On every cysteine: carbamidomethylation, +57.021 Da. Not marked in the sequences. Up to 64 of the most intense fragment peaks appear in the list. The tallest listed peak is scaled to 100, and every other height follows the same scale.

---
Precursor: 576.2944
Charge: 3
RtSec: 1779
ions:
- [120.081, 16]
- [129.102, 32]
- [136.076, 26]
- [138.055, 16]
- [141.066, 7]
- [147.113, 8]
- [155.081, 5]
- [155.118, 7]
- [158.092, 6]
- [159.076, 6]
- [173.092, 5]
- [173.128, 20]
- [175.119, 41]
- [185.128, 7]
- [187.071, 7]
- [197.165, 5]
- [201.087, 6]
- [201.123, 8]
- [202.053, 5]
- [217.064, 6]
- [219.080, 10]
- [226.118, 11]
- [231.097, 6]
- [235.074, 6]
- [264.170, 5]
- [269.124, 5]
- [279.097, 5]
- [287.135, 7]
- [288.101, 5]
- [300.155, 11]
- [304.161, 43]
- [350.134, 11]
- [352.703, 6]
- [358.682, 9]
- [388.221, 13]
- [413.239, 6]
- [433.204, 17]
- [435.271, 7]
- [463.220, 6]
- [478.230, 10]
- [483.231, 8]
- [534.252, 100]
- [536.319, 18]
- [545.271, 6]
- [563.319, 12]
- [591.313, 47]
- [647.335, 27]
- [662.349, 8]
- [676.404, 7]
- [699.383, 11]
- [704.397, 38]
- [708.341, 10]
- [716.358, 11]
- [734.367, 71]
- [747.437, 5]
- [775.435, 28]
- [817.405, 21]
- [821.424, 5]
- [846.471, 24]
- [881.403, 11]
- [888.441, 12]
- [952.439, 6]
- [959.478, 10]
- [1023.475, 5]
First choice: KYDAIIAAM(+15.99)SITEER (prob. 0.99)
Formula: C74H123N19O26S; Calculated monoisotopic mass: 1725.8607 Da; Mass error: +0.4 ppm; Bonds covered: 11 of 14; Source protein: Arginine/ornithine periplasmic binding protein-dependent transporter (aotJ, B6EH61); Location: 84-98; Organism: Aliivibrio salmonicida; Measured neutral mass: 1725.861 Da; Residues whose order the peaks leave open: K1-A4
Assignments: [(175.12, "y1"), (304.16, "y2"), (433.20, "y3"), (534.25, "y4"), (647.34, "y5"), (734.37, "y6"), (881.40, "y7"), (952.44, "y8"), (1023.48, "y9"), (478.23, "b4"), (591.31, "b5"), (704.40, "b6"), (352.70, "b6²⁺"), (775.44, "b7"), (388.22, "b7²⁺"), (846.47, "b8"), (158.09, "y1-NH3"), (287.14, "y2-NH3"), (716.36, "y6-H2O"), (358.68, "y6-H2O²⁺"), (817.41, "y7-CH4SO"), (888.44, "y8-CH4SO"), (959.48, "y9-CH4SO"), (264.17, "a2"), (563.32, "a5"), (676.40, "a6"), (747.44, "a7"), (159.08, "DA-CO internal"), (173.13, "SI-CO internal"), (185.13, "AI internal"), (187.07, "DA internal"), (201.12, "SI internal"), (217.06, "M(+15.99)S-H2O internal"), (219.08, "AM(+15.99) internal"), (231.10, "TE internal"), (235.07, "M(+15.99)S internal"), (279.10, "YD internal"), (300.16, "DAI internal"), (350.13, "YDA internal"), (413.24, "DAII internal"), (463.22, "YDAI internal"), (136.08, "Imm-Y")]

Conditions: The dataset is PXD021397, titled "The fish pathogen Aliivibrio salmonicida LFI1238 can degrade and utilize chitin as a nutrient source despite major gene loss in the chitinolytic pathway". Species: Aliivibrio salmonicida LFI1238. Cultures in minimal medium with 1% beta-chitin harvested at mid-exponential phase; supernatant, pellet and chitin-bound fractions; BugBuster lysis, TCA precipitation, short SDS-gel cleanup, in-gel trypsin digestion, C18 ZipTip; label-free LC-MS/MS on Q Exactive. Sample details: strain: LFI1238; medium: minimal medium with 1% beta-chitin as sole carbon source; time: mid-exponential phase. Protease used: trypsin. Fragmentation was carried out by HCD, with Q Exactive as the instrument.